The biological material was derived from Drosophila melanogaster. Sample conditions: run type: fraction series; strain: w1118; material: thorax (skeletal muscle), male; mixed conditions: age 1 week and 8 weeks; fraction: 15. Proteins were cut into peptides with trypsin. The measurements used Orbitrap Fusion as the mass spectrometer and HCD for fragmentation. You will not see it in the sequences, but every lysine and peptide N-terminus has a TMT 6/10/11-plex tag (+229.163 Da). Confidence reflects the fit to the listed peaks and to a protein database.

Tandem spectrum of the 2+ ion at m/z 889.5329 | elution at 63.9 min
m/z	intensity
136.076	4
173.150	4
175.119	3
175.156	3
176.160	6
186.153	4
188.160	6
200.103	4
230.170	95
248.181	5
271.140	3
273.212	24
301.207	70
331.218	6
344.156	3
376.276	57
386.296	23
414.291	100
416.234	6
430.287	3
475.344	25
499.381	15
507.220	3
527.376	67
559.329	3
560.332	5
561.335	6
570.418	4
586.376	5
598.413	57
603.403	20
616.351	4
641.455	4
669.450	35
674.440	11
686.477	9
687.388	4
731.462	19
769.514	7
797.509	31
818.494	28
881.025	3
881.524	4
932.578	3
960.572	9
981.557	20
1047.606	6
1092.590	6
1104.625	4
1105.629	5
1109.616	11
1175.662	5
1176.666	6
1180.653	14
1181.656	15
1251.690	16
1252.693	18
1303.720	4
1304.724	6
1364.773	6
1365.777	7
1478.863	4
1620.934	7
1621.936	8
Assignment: ALIAAQYSGAQVK
How sure: 0.99
Close rivals: none close
Molecular formula: C75[13C]8H138N18[15N]2O22; Theoretical neutral mass: 1777.0504 Da; Matched intensity: 90%; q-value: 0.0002; Neutral mass: 1777.051 Da; Residues whose order the peaks leave open: none
Fragment annotation:
- y1, 376.276
- y2, 475.344
- y3, 603.403
- y4, 674.440
- y5, 731.462
- y6, 818.494
- y7, 981.557
- y8, 1109.616
- y9, 1180.653
- y10, 1251.690
- y11, 1364.773
- b1, 301.207
- b2, 414.291
- b3, 527.376
- b4, 598.413
- b5, 669.450
- b6, 797.509
- b7, 960.572
- b8, 1047.606
- b9, 1104.625
- b10, 1175.662
- b11, 1303.720
- y3-NH3, 586.376
- y8-NH3, 1092.590
- a1, 273.212
- a2, 386.296
- a3, 499.381
- a4, 570.418
- a5, 641.455
- a6, 769.514
- a7, 932.578
- p-NH3++, 881.025
- AQ internal, 200.103
- AAQ internal, 271.140
- SGAQ internal, 344.156
- immonium Y, 136.076
- whole tag, 230.170
- p-NH3++ isotope, 881.524
- b9 isotope, 1105.629
- b10 isotope, 1176.666
- y9 isotope, 1181.656
- y10 isotope, 1252.693
- b11 isotope, 1304.724
- y11 isotope, 1365.777